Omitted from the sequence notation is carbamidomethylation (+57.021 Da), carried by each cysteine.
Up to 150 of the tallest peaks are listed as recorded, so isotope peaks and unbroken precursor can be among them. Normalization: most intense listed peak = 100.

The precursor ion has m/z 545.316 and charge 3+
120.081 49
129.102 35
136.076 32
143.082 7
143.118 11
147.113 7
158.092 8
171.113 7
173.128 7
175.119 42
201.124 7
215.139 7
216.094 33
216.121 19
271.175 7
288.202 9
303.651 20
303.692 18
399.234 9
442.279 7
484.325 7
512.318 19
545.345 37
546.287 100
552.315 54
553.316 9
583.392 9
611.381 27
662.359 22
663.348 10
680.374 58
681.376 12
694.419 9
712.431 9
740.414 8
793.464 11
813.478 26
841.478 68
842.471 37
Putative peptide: LREIVTELQTYLR (high)
PTMs: none
Calculated monoisotopic mass: 1632.9199 Da
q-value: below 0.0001
Protein match: GntR family transcriptional regulator (IGS65_003170, A0AAX1K4P3)
Protein positions: 160-172
Protein's organism: Streptococcus mutans
Peak labels:
136.076: imm(Y)
158.092: y1-NH3
173.128: int(VT-CO)
175.119: y1
201.124: int(VT)
271.175: y2-NH3
288.202: y2
399.234: b3
484.325: a4
512.318: b4
552.315: y4
553.316: y4 iso1
583.392: a5
611.381: b5
662.359: y5-H2O
663.348: y5-NH3
680.374: y5
681.376: y5 iso1
694.419: b6-H2O
712.431: b6
793.464: y6
813.478: a7
841.478: b7

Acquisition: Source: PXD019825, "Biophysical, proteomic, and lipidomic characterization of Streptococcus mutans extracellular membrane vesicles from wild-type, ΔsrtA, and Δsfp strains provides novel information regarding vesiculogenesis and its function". The sample under study is from Streptococcus mutans serotype C. Conditions of this sample: material: cytoplasmic membrane; medium: Terleckyj defined medium; genotype: wild type. The digestion used trypsin. Spectra from Q Exactive HF.